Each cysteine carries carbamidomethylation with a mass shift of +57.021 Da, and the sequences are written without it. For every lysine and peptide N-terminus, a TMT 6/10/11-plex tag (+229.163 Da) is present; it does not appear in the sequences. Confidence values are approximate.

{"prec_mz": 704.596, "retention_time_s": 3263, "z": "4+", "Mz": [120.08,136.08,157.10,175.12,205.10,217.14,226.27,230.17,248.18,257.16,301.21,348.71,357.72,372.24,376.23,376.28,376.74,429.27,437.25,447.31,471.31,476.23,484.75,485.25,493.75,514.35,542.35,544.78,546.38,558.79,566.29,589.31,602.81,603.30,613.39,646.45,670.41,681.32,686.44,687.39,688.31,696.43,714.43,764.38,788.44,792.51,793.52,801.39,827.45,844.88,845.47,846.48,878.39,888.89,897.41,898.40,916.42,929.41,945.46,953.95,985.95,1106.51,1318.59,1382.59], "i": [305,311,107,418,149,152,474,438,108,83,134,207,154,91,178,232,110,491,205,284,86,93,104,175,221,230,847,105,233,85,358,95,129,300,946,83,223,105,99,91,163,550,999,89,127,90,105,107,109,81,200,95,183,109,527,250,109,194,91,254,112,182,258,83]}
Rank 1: AAGLATMISTMRPDIDNM(ox)DEYVR
ID confidence: good, 95%
Not ruled out: none close
Formula: C115[13C]4H196N31[15N]O40S3
Explained intensity: 59%
Cleavages seen: 13 of 22
Taxon: Homo sapiens
Precursor neutral mass: 2814.355 Da
Explained peaks: 714.43 b6; 613.39 b5; 542.35 b4; 696.43 b6-18; 897.41 y15-64^2+; 429.27 b3; 230.17 cleaved tag; 175.12 y1; 566.29 y4; 136.08 imm(Y); 1318.59 y11-64; 953.95 y16-64^2+; 514.35 a4; 437.25 y3; 845.47 b7; 929.41 y15^2+; 878.39 y7-64; 1106.51 y9-64; 301.21 b1; 985.95 y16^2+; 681.32 y5; 686.44 a6; 476.23 int. STMR; 372.24 b2; 1382.59 y11; 257.16 y2-17

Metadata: Taxonomy: Homo sapiens. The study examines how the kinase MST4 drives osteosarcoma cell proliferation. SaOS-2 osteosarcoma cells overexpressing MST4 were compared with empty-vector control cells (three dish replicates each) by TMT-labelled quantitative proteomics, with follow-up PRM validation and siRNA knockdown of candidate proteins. The digestion used trypsin. Recorded with HCD fragmentation (instrument: Orbitrap Fusion).